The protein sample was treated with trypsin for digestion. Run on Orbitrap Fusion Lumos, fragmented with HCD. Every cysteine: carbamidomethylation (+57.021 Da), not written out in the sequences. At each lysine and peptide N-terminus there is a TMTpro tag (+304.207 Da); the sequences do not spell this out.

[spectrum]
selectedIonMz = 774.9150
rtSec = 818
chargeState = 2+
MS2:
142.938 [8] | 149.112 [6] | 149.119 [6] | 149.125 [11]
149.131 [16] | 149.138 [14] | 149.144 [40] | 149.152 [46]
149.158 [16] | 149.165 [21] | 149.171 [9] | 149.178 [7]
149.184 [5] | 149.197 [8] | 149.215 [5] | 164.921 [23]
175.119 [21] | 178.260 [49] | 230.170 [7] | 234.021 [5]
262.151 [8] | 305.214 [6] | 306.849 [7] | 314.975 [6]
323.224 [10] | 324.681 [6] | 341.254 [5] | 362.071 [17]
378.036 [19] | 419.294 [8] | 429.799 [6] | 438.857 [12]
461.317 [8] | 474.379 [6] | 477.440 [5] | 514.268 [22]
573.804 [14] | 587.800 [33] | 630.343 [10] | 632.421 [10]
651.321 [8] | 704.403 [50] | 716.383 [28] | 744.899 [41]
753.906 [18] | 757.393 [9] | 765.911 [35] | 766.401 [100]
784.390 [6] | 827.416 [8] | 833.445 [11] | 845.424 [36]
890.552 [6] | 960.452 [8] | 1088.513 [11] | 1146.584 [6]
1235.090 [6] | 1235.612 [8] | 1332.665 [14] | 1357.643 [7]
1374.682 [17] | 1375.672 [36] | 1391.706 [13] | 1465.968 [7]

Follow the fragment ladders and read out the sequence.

The precursor appears at m/z 774.9150 with charge 2+; its neutral mass is 1547.815 Da.

The y ions, taken from the C-terminus, build up from water plus a proton (19.018):
y1 175.119: +156.101 = R
y2 262.151: +87.032 = S
y? 716.383: +454.232 = an open gap
y? 845.424: +129.041 = E
y? 960.452: +115.028 = D
y? 1088.513: +128.061 = Q
Intact peptide (MH+) less the final y ion: 460.31 = R with the terminal +304.21

For the b series, read from the N-terminus and start from a proton (1.007):
b1 461.317: +460.310 = R with the terminal +304.21
b3 704.403: +243.086 = possibly D + Q, or E + N, or G + W (order not shown)
b4 833.445: +129.042 = E

From these steps alone: RQDE{454.232}SR.

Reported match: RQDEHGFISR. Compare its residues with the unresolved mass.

454.232 Da is HGFI, whose residues add up to 454.233.
The peptide's calculated mass is 1547.813 Da.

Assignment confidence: high, 99%
Fragment annotation: 766.401 (precursor-NH3²⁺) | 704.403 (b(3)) | 845.424 (y(7)) | 765.911 (precursor-H2O²⁺) | 587.800 (b(7)²⁺) | 716.383 (y(6)) | 514.268 (b(6)²⁺) | 175.119 (y(1)) | 833.445 (b(4)) | 1088.513 (y(9)) | 262.151 (y(2)) | 827.416 (y(7)-H2O) | 461.317 (b(1)) | 960.452 (y(8)) | 305.214 (intact tag)